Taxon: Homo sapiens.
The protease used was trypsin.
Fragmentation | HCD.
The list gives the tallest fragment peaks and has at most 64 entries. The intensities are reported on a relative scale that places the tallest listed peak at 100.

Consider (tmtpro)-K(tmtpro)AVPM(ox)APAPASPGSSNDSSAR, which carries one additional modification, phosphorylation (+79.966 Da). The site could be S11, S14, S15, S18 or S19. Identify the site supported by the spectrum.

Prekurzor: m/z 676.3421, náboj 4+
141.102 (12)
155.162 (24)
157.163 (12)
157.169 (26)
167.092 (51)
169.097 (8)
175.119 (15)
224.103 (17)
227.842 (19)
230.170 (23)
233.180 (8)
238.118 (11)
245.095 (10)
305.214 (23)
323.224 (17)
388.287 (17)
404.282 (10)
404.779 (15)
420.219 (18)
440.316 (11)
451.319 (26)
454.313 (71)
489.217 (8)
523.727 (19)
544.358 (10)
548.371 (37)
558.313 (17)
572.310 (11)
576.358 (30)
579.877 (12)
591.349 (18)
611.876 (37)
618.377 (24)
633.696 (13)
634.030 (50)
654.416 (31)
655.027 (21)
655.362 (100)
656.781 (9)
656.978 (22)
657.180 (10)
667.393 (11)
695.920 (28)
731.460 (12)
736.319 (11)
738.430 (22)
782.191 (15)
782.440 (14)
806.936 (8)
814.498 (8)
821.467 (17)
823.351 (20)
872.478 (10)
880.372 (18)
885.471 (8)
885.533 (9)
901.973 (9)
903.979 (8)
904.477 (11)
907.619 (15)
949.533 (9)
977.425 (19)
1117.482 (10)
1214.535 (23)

Fits S11, not S14: y8+ at 823.351, y9+ at 880.372 and y10+ at 977.425. The signal assigned to y8+ at 823.351, y9+ at 880.372 and y10+ at 977.425 is compatible with S11 and not with S15. Fits S11, not S18: y4+ at 420.219, y8+ at 823.351 and y10+ at 977.425. The modification is on S11: (tmtpro)-K(tmtpro)AVPM(ox)APAPAS(ph)PGSSNDSSAR.

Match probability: 0.99
Ions assigned:
175.12: y1+
305.21: cleaved tag
404.78: b2++
420.22: y4+
454.31: b3++
489.22: y10++
523.73: y11-H3PO4++
576.36: b5++
611.88: b6++
695.92: b8++
736.32: y7+
823.35: y8+
880.37: y9+
907.62: b3+
977.43: y10+
1117.48: y12-H3PO4+
1214.54: y13-H3PO4+